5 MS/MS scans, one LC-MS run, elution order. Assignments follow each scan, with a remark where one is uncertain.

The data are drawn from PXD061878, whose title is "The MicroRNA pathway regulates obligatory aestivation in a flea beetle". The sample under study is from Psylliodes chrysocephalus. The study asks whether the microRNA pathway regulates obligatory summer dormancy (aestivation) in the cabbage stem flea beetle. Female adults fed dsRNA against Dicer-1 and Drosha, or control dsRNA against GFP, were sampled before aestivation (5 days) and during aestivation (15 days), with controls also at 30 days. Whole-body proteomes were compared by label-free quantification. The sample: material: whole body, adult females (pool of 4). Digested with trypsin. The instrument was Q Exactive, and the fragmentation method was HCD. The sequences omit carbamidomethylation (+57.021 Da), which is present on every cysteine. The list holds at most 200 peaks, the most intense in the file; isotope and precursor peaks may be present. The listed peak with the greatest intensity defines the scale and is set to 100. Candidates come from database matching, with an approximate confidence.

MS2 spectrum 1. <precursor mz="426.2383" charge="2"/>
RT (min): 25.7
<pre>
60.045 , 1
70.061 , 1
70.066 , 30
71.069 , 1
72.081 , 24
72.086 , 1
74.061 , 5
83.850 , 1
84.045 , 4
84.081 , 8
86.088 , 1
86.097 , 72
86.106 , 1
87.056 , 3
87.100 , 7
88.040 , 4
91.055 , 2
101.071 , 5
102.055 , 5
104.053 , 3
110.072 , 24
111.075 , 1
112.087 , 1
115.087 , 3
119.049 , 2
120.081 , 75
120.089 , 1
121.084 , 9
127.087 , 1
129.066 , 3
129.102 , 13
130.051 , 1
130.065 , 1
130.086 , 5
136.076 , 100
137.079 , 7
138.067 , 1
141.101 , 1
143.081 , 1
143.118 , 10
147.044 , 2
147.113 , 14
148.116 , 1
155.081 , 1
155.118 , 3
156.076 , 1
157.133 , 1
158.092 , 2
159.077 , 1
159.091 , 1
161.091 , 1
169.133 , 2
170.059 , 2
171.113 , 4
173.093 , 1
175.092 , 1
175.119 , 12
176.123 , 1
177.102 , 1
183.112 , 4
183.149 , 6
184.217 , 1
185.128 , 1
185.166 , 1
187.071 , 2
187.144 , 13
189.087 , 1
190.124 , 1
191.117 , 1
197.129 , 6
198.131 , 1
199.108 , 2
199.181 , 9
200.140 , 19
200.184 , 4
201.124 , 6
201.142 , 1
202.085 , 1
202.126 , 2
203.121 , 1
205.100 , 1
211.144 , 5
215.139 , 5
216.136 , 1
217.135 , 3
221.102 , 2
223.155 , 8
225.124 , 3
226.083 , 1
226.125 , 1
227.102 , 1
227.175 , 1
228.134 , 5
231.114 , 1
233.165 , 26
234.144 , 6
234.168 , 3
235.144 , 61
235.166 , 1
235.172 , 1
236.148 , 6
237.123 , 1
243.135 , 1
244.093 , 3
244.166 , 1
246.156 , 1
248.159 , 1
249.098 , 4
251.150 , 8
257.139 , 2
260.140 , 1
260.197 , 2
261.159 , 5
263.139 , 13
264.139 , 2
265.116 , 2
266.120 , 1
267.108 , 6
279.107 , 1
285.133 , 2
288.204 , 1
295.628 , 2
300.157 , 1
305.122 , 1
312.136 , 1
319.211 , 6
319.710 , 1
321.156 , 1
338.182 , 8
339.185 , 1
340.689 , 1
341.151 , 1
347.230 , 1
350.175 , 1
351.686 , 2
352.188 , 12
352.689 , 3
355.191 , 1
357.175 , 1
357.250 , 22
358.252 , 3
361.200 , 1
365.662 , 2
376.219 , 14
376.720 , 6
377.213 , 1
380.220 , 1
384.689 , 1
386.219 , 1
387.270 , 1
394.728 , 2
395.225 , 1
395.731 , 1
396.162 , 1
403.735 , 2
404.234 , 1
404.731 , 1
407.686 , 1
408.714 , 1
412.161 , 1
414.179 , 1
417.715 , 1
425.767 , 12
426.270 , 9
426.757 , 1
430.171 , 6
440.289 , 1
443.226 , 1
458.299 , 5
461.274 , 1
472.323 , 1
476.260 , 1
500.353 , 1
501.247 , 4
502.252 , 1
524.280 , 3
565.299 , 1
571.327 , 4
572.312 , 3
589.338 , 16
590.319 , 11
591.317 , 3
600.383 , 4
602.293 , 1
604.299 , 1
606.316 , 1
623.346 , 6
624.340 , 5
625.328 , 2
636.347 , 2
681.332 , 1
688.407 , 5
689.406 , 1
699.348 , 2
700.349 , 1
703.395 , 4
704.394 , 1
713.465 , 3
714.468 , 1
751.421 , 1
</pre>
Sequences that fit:
  YVMTPIK: 95%
Intensity explained: 45%
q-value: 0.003
Source protein: Protein Malvolio (PSYICH_LOCUS1651, A0A9P0CGS7)
Fragment matches:
  70.066 imm P
  71.069 imm P isotope
  72.081 imm V
  74.061 imm T
  84.081 imm K-NH3
  86.097 imm L/I
  87.100 imm L/I isotope
  104.053 imm M
  129.102 y(1)-H2O
  130.086 y(1)-NH3
  136.076 imm Y
  137.079 imm Y isotope
  147.113 y(1)
  148.116 y(1) isotope
  171.113 int TP-CO
  183.149 int PI-CO
  199.108 int TP
  203.121 int VM-CO
  211.144 int PI
  231.114 int VM
  235.144 a(2)
  236.148 a(2) isotope
  260.197 y(2)
  263.139 b(2)
  357.250 y(3)
  358.252 y(3) isotope
  440.289 y(4)-H2O
  458.299 y(4)
  571.327 y(5)-H2O
  572.312 y(5)-NH3
  589.338 y(5)
  688.407 y(6)
  689.406 y(6) isotope

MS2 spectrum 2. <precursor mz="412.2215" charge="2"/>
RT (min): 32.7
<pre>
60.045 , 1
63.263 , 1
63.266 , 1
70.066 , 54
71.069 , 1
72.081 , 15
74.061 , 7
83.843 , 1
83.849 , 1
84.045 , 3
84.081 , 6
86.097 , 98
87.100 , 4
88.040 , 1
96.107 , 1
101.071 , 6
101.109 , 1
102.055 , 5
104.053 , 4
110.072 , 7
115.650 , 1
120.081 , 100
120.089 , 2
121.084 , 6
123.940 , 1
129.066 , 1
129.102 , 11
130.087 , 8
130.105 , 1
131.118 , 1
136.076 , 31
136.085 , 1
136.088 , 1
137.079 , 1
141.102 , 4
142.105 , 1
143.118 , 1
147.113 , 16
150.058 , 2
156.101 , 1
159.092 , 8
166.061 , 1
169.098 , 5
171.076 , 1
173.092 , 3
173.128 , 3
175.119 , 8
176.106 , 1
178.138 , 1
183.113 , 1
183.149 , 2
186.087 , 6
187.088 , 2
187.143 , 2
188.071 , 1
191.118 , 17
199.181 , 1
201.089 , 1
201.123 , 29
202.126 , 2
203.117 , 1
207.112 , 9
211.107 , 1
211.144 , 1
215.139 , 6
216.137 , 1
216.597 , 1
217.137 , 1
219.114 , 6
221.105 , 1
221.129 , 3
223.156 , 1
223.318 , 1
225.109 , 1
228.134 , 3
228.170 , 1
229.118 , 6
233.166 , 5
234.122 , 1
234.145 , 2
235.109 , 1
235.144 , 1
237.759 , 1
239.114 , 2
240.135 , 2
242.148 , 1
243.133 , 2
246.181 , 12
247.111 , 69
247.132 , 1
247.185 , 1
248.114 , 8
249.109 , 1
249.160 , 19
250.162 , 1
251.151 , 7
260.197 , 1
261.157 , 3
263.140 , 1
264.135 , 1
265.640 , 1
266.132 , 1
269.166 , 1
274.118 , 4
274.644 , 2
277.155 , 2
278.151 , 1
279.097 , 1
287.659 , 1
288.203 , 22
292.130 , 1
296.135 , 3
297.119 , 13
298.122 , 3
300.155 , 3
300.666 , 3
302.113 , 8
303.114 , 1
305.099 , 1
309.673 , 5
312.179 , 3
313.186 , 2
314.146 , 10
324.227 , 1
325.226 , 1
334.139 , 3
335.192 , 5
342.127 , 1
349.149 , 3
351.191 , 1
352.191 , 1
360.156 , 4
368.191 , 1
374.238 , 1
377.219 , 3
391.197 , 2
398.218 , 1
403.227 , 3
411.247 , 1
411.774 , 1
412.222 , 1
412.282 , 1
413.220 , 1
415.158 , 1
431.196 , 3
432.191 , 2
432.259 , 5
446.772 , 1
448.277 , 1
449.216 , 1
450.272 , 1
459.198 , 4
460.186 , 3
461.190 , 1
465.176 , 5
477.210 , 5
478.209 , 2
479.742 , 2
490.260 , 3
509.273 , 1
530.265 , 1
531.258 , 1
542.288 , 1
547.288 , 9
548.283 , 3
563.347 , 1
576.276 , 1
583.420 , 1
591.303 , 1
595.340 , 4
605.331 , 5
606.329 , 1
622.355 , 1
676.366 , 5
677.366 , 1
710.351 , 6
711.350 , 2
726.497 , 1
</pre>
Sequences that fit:
  FADLMVK: 80%
  none of these: 20%
Fragment matches:
  72.081 imm V
  84.081 imm K-NH3
  86.097 imm L/I
  87.100 imm L/I isotope
  88.040 imm D
  104.053 imm M
  120.081 imm F
  121.084 imm F isotope
  129.102 y(1)-H2O
  130.087 y(1)-NH3
  130.105 y(1)-H2O isotope
  147.113 y(1)
  191.118 a(2)
  219.114 b(2)
  228.170 y(2)-H2O
  246.181 y(2)
  247.185 y(2) isotope
  300.155 int ADL
  334.139 b(3)
  360.156 int DLM
  377.219 y(3)
  412.222 p^2
  431.196 int ADLM
  605.331 y(5)
  606.329 y(5) isotope
  676.366 y(6)
  677.366 y(6) isotope

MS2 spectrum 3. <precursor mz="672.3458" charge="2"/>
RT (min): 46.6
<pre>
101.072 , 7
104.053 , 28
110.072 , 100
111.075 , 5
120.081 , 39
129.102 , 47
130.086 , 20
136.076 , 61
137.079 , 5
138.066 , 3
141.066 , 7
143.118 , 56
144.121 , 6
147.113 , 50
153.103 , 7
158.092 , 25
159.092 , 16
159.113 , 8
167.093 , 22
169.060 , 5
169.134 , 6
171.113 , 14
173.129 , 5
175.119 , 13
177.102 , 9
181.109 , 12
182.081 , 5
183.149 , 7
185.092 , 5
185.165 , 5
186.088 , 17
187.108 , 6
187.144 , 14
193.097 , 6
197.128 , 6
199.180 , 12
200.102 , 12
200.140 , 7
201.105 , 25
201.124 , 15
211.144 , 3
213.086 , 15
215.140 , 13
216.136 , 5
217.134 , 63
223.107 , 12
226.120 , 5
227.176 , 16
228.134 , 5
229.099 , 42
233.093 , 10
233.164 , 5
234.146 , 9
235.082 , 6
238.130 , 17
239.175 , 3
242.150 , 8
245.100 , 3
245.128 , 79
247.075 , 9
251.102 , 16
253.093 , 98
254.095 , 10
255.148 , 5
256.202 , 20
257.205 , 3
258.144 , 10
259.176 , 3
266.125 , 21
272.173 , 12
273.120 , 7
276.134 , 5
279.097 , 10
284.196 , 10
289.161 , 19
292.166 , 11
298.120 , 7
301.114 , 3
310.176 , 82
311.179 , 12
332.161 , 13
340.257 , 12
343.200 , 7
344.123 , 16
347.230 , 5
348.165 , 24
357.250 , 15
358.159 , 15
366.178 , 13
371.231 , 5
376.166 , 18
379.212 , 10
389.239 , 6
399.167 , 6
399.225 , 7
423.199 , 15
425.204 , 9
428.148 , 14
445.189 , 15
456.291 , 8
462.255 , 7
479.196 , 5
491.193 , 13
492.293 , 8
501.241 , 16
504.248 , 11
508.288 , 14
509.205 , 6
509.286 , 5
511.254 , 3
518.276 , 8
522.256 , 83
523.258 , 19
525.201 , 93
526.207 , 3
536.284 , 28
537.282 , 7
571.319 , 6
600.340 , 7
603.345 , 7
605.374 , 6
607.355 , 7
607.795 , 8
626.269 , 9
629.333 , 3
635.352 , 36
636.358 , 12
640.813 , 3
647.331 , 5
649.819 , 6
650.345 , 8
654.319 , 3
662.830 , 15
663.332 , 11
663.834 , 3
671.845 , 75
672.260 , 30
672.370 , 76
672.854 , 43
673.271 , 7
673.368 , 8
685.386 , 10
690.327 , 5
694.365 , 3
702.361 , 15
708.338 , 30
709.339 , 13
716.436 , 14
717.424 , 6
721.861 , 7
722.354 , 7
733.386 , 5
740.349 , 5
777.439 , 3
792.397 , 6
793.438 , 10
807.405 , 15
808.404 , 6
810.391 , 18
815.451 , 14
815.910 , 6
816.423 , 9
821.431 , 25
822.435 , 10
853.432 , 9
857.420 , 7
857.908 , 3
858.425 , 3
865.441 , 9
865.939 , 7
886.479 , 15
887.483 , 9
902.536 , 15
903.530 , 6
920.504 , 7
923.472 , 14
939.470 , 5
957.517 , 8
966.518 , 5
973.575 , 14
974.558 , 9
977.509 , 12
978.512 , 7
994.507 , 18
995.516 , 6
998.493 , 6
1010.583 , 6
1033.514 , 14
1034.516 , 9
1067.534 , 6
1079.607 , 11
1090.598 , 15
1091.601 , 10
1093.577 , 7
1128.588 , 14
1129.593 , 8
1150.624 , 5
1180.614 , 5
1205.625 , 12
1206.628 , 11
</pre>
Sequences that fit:
  HDLGIVWPDYK via the M+1 peak: 90%
Intensity explained: 38%
Fragment matches:
  110.072 imm H
  111.075 imm H isotope
  129.102 y(1)-H2O
  130.086 y(1)-NH3
  136.076 imm Y
  137.079 imm Y isotope
  147.113 y(1)
  159.092 imm W
  235.082 b(2)-H2O
  253.093 b(2)
  254.095 b(2) isotope
  284.196 int LGI
  292.166 y(2)-H2O
  310.176 y(2)
  311.179 y(2) isotope
  348.165 b(3)-H2O
  366.178 b(3)
  399.167 int WPD
  399.225 int DLGI
  423.199 b(4)
  425.204 y(3)
  504.248 y(4)-H2O
  508.288 a(5)
  518.276 b(5)-H2O
  522.256 y(4)
  523.258 y(4) isotope
  536.284 b(5)
  537.282 b(5) isotope
  607.355 a(6)
  635.352 b(6)
  636.358 b(6) isotope
  671.845 p^2
  690.327 y(5)-H2O
  708.338 y(5)
  709.339 y(5) isotope
  793.438 a(7)
  807.405 y(6)
  808.404 y(6) isotope
  821.431 b(7)
  822.435 b(7) isotope
  977.509 y(8)
  978.512 y(8) isotope
  1033.514 b(9)
  1034.516 b(9) isotope
  1090.598 y(9)
  1091.601 y(9) isotope
  1205.625 y(10)
  1206.628 y(10) isotope

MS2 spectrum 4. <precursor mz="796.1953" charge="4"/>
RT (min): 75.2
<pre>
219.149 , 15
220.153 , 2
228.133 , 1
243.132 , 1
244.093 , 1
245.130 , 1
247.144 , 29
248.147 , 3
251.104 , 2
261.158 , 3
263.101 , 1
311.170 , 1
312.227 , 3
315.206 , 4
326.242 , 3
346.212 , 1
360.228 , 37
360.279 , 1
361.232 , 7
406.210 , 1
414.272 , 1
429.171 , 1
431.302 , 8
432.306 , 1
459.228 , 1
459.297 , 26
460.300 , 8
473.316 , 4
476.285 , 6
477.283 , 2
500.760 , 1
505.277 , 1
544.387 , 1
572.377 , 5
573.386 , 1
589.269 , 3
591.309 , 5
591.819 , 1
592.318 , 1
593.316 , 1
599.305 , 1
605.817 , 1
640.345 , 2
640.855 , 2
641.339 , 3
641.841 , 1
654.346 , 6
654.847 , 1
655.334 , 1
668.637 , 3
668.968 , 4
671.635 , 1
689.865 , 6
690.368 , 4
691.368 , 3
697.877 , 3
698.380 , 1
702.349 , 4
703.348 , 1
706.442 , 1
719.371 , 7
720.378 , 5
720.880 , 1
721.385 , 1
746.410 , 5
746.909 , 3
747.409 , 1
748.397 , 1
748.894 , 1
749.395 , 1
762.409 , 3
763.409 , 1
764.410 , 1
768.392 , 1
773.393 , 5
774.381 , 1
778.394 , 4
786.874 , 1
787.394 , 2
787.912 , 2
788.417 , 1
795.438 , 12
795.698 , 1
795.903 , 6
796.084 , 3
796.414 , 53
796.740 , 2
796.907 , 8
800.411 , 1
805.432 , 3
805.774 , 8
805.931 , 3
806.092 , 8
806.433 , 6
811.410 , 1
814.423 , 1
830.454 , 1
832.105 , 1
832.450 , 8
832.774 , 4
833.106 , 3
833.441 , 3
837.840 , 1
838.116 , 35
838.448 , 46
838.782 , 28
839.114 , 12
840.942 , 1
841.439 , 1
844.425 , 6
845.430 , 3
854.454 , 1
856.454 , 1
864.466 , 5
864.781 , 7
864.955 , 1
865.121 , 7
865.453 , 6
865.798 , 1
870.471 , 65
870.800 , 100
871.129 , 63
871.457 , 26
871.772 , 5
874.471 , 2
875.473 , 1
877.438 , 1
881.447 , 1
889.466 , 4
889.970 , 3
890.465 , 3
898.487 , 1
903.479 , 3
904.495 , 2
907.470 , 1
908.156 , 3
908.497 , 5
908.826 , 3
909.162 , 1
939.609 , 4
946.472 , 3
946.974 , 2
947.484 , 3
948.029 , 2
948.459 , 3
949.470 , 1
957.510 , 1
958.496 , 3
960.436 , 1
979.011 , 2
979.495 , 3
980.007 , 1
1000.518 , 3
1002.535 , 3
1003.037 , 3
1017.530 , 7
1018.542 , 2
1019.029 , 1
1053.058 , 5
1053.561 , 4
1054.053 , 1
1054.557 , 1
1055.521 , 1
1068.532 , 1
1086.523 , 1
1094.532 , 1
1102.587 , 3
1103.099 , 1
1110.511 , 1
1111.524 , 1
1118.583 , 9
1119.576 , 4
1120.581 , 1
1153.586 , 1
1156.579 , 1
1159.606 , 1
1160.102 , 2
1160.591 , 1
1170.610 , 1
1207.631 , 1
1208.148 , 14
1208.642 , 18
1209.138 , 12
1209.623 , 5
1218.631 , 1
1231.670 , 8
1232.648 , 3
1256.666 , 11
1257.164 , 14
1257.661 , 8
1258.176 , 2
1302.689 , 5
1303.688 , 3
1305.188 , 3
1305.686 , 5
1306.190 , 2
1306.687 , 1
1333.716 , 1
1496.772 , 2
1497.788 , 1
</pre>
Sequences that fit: not identified

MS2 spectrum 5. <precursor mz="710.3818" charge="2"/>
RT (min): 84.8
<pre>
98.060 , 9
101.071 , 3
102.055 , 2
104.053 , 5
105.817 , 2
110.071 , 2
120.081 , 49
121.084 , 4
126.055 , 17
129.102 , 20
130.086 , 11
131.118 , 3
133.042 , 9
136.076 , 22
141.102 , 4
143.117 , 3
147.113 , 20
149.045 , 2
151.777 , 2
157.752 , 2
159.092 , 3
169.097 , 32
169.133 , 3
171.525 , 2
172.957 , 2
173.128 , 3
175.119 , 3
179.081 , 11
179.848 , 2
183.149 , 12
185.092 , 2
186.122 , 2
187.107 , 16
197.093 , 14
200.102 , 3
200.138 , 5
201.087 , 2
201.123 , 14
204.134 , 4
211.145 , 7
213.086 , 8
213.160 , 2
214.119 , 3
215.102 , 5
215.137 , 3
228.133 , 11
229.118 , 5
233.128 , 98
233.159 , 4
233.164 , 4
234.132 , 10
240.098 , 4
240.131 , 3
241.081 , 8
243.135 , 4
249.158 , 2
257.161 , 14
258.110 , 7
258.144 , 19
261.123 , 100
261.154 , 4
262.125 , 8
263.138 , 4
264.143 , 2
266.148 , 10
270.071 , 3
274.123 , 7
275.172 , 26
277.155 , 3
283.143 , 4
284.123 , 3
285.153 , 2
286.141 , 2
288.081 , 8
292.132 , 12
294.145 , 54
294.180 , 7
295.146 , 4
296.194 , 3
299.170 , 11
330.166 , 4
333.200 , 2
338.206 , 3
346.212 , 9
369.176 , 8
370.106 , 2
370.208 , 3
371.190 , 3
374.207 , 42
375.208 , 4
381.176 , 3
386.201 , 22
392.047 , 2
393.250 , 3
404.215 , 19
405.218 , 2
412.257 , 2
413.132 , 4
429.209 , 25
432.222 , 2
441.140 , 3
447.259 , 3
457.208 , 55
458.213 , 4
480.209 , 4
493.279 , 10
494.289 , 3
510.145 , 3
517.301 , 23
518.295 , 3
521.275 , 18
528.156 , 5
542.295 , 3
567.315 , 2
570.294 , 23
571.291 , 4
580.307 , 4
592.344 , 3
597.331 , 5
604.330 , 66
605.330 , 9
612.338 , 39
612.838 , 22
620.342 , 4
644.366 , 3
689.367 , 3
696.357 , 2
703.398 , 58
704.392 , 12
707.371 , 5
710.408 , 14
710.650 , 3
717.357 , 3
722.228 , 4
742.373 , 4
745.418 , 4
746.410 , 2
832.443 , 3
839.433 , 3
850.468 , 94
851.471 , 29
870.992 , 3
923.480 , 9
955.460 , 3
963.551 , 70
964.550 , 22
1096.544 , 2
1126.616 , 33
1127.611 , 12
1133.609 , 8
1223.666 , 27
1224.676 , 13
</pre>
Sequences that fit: no peptide assigned